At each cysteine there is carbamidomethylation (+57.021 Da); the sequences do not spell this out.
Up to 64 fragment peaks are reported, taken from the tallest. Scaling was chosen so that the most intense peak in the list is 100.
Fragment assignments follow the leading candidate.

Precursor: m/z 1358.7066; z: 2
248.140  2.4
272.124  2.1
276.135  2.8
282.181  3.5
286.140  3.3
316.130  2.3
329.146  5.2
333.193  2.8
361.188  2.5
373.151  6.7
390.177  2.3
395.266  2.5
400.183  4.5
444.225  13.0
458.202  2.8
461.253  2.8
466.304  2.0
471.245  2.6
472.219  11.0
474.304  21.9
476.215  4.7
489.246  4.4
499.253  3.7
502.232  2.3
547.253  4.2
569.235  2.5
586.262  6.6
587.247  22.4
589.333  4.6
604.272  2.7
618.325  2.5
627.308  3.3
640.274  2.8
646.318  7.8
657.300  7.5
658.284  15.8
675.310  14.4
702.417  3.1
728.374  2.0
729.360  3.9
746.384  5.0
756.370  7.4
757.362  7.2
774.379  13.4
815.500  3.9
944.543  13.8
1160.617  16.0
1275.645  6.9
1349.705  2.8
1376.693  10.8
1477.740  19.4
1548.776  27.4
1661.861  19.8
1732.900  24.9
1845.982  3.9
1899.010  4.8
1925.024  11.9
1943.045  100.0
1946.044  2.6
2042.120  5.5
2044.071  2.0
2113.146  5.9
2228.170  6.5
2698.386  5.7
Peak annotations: y4+ = 474.304 | y5+ +D = 589.333 | y6+ +I = 702.417 | y7+ +I = 815.500 | y8+ +E = 944.543 | y10+ +TD = 1160.617 | y11+ +D = 1275.645 | y12+ +T = 1376.693 | y13+ +T = 1477.740 | y14+ +A = 1548.776 | y15+ +L = 1661.861 | y16+ +A = 1732.900 | y17+ +I = 1845.982 | y18+ +P = 1943.045 | y19+ +V = 2042.120 | y20+ +A = 2113.146 | y21+ +D = 2228.170 | b2+ +QF = 276.135 | b4+ +GG = 390.177 | b5+ +V = 489.246 | b6+ +D = 604.272 | b7+ +A = 675.310 | b8+ +V = 774.379 | y18-H2O+ = 1925.024 | b3-NH3+ = 316.130 | b4-NH3+ = 373.151 | b5-NH3+ = 472.219 | b6-H2O+ = 586.262 | b6-NH3+ = 587.247 | b7-H2O+ = 657.300 | b7-NH3+ = 658.284 | b8-H2O+ = 756.370 | a2+ = 248.140 | a5+ = 461.253 | a8+ = 746.384 | prec-H2O++ = 1349.705 | internal GVD = 272.124 | internal PIA = 282.181 | internal VDA = 286.140 | internal GGVD = 329.146 | internal FGGV = 361.188 | internal PIAL = 395.266 | internal PIALA = 466.304 | internal DEII = 471.245
Sequence: QFGGVDAVPIALATTDTDEIIDTVVR
Confidence: 99%
Chemical formula: C119H194N30O42; Mass error: +0.7 ppm; Share of listed intensity explained: 84%; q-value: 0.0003

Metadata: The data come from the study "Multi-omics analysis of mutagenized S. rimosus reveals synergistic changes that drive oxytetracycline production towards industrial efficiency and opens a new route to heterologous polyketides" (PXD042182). The material is from Streptomyces rimosus subsp. rimosus. The sample: material: cells. Proteolytic enzyme: trypsin. The instrument in this experiment was Q Exactive HF. These are deconvoluted peaks, so an ion of higher charge, the precursor included, can appear at its 1+ m/z.